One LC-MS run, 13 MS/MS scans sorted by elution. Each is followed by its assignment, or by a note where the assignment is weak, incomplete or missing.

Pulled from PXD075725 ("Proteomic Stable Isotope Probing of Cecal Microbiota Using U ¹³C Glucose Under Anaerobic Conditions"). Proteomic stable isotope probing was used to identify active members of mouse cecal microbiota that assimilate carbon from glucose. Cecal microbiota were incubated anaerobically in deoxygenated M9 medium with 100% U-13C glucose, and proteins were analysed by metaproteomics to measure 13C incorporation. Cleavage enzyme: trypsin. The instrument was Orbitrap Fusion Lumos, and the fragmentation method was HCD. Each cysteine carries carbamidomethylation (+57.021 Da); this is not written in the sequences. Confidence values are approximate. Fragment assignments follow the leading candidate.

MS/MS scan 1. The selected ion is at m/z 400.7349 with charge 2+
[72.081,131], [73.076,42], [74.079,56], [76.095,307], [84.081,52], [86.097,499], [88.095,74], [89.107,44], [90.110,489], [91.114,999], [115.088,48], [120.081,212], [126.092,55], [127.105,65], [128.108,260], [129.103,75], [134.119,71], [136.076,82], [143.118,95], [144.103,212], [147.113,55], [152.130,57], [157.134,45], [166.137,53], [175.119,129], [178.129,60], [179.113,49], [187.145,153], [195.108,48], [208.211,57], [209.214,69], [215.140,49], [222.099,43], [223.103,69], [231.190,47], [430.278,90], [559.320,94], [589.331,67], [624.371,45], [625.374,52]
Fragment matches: [(175.119, "y1"), (430.278, "y4"), (559.320, "y5"), (86.097, "imm. L/I")]
Matches:
1. AGLEAALR (prob. 70%)
Precursor neutral mass: 799.455 Da

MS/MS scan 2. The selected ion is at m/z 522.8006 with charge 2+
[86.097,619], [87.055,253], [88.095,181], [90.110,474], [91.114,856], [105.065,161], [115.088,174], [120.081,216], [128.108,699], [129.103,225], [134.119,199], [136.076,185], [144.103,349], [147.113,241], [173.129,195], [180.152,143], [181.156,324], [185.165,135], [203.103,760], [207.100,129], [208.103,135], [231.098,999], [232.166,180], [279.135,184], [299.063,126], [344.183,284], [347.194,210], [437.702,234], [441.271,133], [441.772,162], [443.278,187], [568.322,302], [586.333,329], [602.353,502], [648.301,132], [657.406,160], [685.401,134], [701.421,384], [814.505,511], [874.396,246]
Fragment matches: [(147.113, "y1"), (347.194, "y3"), (602.353, "y6"), (701.421, "y7"), (814.505, "y8"), (231.098, "b2"), (344.183, "b3"), (129.103, "y1-H2O"), (203.103, "a2"), (86.097, "imm. L/I")]
Matches:
1. TELVAAIAEK (prob. 90%)
PTMs: none | Precursor neutral mass: 1043.587 Da

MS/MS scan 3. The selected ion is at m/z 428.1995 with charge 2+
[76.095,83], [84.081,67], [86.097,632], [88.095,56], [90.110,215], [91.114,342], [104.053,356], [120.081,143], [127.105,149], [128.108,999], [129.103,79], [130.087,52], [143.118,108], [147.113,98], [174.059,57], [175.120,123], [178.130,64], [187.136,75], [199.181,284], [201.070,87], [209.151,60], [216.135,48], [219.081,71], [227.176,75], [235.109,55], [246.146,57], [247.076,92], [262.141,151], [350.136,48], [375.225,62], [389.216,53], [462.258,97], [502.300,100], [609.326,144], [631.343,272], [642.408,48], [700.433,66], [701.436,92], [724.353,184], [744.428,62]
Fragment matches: [(147.113, "y1"), (262.141, "y2"), (375.225, "y3"), (462.258, "y4"), (609.326, "y5"), (724.353, "y6"), (247.076, "b2"), (129.103, "y1-H2O"), (130.087, "y1-NH3"), (219.081, "a2"), (350.136, "int(DFS)"), (84.081, "imm. K-NH3"), (86.097, "imm. L/I"), (104.053, "imm. M"), (120.081, "imm. F")]
Matches:
1. MDFSLDK (prob. 98%)
PTMs: none | Precursor neutral mass: 854.384 Da

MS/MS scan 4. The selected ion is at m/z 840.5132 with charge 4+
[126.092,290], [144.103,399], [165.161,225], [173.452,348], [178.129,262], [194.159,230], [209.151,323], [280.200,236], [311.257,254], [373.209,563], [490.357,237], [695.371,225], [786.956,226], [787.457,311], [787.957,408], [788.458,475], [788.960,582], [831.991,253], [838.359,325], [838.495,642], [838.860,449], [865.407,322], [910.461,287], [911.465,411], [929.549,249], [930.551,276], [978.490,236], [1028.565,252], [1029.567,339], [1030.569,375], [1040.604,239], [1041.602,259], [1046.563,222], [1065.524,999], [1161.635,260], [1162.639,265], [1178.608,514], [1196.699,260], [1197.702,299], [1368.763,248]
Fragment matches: no ion series assigned
Matches: no reliable match
Precursor neutral mass: 3358.024 Da

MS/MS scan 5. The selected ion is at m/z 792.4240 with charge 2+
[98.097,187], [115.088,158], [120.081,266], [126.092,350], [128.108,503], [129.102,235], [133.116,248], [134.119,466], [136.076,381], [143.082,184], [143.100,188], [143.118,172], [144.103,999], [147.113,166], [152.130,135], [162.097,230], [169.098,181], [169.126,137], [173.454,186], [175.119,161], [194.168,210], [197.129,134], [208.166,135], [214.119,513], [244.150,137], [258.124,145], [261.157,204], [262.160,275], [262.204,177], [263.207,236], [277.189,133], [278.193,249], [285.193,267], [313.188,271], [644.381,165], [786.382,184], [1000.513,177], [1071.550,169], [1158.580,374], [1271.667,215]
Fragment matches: no ion series assigned
Matches: none found
Precursor neutral mass: 1582.833 Da

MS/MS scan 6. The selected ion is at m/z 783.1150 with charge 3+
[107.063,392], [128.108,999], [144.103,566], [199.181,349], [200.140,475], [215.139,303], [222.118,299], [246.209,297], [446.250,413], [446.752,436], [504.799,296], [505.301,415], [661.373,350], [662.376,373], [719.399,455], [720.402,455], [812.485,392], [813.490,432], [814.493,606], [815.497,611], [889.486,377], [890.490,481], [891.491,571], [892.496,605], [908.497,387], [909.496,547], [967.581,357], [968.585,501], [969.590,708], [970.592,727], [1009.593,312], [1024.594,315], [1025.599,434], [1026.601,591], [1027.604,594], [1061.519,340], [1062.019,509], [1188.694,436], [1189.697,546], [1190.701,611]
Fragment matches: no ion series assigned
Matches: no confident match
Precursor neutral mass: 2346.323 Da

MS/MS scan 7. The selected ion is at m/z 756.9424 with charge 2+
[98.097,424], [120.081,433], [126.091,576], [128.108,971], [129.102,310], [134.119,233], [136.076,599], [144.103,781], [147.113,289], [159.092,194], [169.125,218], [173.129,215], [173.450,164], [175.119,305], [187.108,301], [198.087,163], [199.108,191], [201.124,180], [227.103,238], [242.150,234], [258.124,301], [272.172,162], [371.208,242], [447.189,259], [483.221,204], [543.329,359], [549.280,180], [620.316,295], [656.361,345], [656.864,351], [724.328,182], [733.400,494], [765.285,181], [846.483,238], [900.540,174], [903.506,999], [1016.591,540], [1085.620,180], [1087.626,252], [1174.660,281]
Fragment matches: [(147.113, "y1"), (543.329, "y4"), (242.150, "b2"), (129.102, "y1-H2O"), (159.092, "imm. W")]
Matches:
1. IQSTIVNTIPLWK (prob. 35%)
Precursor neutral mass: 1511.870 Da

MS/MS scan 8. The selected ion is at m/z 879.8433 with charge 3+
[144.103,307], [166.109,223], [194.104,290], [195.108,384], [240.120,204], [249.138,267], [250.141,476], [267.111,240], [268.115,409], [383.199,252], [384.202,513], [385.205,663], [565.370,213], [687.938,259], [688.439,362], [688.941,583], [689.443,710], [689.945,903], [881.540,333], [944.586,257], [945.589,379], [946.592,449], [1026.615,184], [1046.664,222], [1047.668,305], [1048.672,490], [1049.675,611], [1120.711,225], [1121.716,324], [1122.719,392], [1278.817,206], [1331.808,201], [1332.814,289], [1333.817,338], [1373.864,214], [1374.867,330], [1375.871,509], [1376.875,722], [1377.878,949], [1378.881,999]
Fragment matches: no ion series assigned
Matches: none found
Precursor neutral mass: 2636.508 Da

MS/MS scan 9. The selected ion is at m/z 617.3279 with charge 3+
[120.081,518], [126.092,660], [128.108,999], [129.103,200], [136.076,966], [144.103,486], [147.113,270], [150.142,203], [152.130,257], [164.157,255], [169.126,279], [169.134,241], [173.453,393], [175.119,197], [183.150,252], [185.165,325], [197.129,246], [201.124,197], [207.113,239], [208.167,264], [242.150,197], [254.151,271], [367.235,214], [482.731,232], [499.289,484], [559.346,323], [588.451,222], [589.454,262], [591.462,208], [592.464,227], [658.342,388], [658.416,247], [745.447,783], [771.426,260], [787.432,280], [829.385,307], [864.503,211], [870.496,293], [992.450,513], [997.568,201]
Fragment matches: [(147.113, "y1"), (559.346, "y5"), (658.416, "y6"), (745.447, "y7"), (829.385, "b7"), (992.450, "b8"), (129.103, "y1-H2O"), (136.076, "imm. Y")]
Matches:
1. YTQLHDAYISVVEALK (prob. 90%)
PTMs: none | Precursor neutral mass: 1848.962 Da

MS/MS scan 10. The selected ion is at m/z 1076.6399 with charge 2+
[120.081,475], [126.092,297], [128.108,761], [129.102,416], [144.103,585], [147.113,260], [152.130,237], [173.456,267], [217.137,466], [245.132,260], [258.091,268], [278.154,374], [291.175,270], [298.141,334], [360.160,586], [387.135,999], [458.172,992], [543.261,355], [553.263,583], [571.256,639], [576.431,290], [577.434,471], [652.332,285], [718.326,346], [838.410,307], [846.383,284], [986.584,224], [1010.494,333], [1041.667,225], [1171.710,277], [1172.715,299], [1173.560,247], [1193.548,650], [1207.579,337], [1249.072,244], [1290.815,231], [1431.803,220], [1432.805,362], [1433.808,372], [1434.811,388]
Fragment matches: no ion series assigned
Matches: unidentified
Precursor neutral mass: 2151.265 Da

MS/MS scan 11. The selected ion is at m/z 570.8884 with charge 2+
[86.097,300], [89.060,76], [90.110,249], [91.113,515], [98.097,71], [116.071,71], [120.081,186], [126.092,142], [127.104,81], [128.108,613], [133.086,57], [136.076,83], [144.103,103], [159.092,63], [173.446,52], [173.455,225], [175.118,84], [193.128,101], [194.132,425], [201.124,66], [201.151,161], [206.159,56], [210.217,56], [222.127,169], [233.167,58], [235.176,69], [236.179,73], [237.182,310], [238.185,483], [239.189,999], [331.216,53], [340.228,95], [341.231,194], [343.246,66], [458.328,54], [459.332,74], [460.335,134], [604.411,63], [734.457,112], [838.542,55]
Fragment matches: no ion series assigned
Matches: unassigned
Precursor neutral mass: 1139.762 Da

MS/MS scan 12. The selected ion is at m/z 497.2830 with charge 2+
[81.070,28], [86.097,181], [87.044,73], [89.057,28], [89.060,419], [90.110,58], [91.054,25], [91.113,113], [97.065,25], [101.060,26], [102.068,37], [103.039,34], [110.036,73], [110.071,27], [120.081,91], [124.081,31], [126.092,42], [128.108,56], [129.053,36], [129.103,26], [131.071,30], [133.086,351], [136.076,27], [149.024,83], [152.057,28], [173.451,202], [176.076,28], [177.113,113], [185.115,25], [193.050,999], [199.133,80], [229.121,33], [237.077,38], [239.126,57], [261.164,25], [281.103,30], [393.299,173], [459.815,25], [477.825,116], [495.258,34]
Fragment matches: no ion series assigned
Matches: no confident match
Precursor neutral mass: 992.551 Da

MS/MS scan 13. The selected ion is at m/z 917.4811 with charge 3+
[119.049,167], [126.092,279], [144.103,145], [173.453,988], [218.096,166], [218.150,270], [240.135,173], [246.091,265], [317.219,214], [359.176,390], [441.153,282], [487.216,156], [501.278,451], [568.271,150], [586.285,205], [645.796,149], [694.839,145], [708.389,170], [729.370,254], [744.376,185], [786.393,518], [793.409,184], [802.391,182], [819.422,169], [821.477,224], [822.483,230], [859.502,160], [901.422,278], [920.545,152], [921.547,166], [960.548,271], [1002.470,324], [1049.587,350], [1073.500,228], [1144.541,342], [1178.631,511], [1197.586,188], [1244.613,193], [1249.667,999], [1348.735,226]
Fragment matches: no ion series assigned
Matches: none found
Precursor neutral mass: 2749.421 Da